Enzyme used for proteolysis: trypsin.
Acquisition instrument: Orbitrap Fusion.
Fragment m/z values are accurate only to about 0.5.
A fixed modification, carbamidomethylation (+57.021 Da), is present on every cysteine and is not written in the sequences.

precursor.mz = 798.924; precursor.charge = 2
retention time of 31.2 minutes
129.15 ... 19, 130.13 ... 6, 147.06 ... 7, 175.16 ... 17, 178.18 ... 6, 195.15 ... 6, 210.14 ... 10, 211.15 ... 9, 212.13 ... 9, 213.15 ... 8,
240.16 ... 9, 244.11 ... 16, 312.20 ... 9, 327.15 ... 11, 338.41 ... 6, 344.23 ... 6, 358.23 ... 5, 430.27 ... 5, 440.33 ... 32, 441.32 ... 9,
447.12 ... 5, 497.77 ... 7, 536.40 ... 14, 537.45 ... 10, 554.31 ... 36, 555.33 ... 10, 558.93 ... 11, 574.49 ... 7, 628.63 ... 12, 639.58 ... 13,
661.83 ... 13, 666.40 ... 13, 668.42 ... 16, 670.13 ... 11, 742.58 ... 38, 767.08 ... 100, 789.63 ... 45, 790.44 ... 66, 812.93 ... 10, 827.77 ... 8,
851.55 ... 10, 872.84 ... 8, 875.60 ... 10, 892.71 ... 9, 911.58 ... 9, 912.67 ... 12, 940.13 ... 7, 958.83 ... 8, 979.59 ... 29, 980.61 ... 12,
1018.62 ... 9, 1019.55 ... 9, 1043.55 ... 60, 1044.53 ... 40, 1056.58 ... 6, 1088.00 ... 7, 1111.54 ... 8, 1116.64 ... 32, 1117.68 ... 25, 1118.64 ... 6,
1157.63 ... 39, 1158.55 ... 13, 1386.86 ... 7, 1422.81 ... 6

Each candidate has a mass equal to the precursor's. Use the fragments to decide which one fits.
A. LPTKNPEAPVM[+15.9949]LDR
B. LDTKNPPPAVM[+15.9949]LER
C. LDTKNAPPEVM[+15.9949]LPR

Answer: A (LPTKNPEAPVM[+15.9949]LDR).

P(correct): 99%
Explained peaks: 1043.55 [y9], 789.63 [precursor-H2O^2], 1044.53 [y9+i], 1157.63 [y10], 742.58 [y13^2], 554.31 [b5], 440.33 [b4], 175.16 [y1], 536.40 [b5-H2O], 1158.55 [y10+i], 851.55 [b8], 555.33 [b5+i], 211.15 [b2], 312.20 [b3], 441.32 [b4+i], 1386.86 [y12], 1422.81 [b13]